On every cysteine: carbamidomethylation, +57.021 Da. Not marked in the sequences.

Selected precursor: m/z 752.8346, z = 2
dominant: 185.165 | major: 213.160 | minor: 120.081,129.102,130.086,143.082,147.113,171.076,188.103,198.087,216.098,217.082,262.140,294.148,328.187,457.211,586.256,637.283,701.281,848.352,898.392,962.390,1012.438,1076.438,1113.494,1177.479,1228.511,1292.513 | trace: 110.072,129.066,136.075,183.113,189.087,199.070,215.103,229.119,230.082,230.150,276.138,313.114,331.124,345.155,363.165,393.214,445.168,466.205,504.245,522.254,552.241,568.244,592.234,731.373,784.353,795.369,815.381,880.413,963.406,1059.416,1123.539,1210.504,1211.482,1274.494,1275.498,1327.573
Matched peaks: 120.081 imm F, 129.102 y1-H2O, 130.086 y1-NH3, 136.075 imm Y, 147.113 y1, 185.165 a2, 188.103 int. TN-CO, 189.087 int. DT-CO, 198.087 int. TN-H2O, 199.070 int. DT-H2O, 213.160 b2, 215.103 int. VD, 216.098 int. TN, 217.082 int. DT, 230.150 y2-CH4SO, 276.138 y2-H2O, 294.148 y2, 313.114 int. DTN-H2O, 328.187 b3, 331.124 int. DTN, 393.214 y3-CH4SO, 445.168 int. DTNN, 457.211 y3, 522.254 y4-CH4SO, 568.244 y4-H2O, 586.256 y4, 637.283 y5-CH4SO, 701.281 y5, 784.353 y6-CH4SO, 848.352 y6, 898.392 y7-CH4SO, 962.390 y7, 1012.438 y8-CH4SO, 1059.416 y8-NH3, 1076.438 y8, 1177.479 y9, 1228.511 y10-CH4SO, 1274.494 y10-H2O, 1275.498 y10-NH3, 1292.513 y10, 1327.573 y11-CH4SO
Best hit: LVDTNNFDEYM[Oxidation]K
ID confidence: 0.99
Modifications: oxidation on M11
Matched intensity: 83%
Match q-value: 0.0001

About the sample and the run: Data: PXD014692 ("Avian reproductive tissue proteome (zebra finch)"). The sample was sourced from Taeniopygia guttata. Digested with trypsin. Fragmentation was carried out by HCD, with Q Exactive as the instrument.